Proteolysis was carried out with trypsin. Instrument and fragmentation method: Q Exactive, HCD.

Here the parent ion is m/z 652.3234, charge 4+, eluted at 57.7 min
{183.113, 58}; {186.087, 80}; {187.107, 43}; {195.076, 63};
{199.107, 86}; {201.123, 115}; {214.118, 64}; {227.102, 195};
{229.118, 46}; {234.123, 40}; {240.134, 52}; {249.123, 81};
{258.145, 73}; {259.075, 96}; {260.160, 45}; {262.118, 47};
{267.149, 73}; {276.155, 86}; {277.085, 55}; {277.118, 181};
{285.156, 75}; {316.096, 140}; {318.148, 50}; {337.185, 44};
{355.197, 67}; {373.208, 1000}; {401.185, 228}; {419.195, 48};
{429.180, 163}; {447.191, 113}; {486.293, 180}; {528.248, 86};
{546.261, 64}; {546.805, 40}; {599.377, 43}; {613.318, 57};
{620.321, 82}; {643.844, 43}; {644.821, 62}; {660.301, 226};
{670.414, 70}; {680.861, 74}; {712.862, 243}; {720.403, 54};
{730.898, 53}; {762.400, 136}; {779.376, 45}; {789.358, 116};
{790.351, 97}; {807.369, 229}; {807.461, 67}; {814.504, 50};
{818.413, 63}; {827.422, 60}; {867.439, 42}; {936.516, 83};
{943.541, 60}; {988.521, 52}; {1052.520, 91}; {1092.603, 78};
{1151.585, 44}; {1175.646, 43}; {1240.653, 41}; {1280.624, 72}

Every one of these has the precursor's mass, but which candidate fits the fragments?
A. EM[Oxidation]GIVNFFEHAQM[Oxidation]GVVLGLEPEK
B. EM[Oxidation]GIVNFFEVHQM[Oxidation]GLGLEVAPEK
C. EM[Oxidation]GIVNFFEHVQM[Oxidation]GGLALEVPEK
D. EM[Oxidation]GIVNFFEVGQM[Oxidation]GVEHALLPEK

D, EM[Oxidation]GIVNFFEVGQM[Oxidation]GVEHALLPEK. Tally of matched b and y ions: 9 for A, 10 for B, 9 for C and 17 for D.

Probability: 99%
Peak assignments: 276.155 y(2); 373.208 y(3); 187.107 y(3)^2; 486.293 y(4); 599.377 y(5); 670.414 y(6); 936.516 y(8); 1092.603 y(10); 546.805 y(10)^2; 620.321 y(11)^2; 712.862 y(13)^2; 762.400 y(14)^2; 277.085 b(2); 447.191 b(4); 546.261 b(5); 660.301 b(6); 807.369 b(7); 258.145 y(2)-H2O; 355.197 y(3)-H2O; 1175.646 y(11)-CH4SO; 680.861 y(13)-CH4SO^2; 818.413 y(15)-NH3^2; 259.075 b(2)-H2O; 316.096 b(3)-H2O; 429.180 b(4)-H2O; 528.248 b(5)-H2O; 789.358 b(7)-H2O; 790.351 b(7)-NH3; 419.195 a(4); 779.376 a(7); 186.087 internal GQ; 199.107 internal PE-CO; 201.123 internal EV-CO; 214.118 internal VN; 227.102 internal PE; 229.118 internal EV; 234.123 internal NF-CO; 249.123 internal FE-CO; 262.118 internal NF; 277.118 internal FE; 285.156 internal VGQ; 318.148 internal M[Oxidation]GI